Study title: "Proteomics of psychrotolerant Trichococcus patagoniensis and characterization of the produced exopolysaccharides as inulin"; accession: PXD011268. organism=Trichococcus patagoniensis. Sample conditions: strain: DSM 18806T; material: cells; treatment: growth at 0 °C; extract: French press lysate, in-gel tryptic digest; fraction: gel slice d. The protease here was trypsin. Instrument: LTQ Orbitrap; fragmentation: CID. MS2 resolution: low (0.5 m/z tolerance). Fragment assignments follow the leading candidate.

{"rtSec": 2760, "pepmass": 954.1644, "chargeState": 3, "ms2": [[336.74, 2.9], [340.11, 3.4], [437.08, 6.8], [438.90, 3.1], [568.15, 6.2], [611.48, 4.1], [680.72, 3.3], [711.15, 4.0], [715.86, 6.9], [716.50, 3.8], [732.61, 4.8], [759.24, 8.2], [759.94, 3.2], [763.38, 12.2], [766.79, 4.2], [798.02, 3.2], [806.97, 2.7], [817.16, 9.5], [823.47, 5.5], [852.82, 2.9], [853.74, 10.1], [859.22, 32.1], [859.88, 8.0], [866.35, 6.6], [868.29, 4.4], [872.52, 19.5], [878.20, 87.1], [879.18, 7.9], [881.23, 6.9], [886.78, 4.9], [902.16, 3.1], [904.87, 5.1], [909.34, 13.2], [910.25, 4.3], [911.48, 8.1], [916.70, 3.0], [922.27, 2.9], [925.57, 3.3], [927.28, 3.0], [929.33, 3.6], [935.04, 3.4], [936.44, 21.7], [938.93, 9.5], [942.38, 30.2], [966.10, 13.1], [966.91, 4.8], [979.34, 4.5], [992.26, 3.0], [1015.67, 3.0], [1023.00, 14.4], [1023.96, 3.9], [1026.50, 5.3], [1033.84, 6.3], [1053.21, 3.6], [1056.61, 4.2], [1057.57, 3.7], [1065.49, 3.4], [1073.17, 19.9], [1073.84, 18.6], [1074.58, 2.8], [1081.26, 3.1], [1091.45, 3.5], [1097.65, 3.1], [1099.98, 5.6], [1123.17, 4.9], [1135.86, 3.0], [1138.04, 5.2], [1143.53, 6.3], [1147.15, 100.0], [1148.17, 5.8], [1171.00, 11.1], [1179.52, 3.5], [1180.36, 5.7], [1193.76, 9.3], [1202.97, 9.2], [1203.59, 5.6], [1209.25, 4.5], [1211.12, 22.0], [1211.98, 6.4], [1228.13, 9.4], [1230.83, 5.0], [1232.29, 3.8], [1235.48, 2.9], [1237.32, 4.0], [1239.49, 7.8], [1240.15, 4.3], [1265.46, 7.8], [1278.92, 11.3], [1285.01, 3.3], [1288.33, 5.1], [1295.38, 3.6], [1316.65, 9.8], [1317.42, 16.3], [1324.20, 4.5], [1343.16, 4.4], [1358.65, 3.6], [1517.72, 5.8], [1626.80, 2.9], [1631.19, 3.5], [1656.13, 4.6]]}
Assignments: {"1015.67": "y9", "1143.53": "y10", "817.16": "y15²⁺", "909.34": "y17²⁺", "966.10": "y18²⁺", "1023.00": "y19²⁺", "1073.84": "y20²⁺", "1147.15": "y21²⁺", "1211.12": "y22²⁺", "1288.33": "y24²⁺", "1316.65": "y25²⁺", "878.20": "y25³⁺", "568.15": "b6", "1026.50": "b10-NH3", "1171.00": "b23-H2O²⁺", "859.22": "y24³⁺ or b17²⁺"}
Likeliest peptide: IDGPGQFTNLNADSSLSKEEIAAILEK - very strong
Elemental formula: C124H202N32O45 | Calculated mass: 2859.4502 Da | Explained intensity: 42% | Backbone bonds with an ion: 11 of 26 | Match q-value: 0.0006 | Protein: Putative bacteriocin transport accessory protein (C8U37_11736, A0A2T5IF17)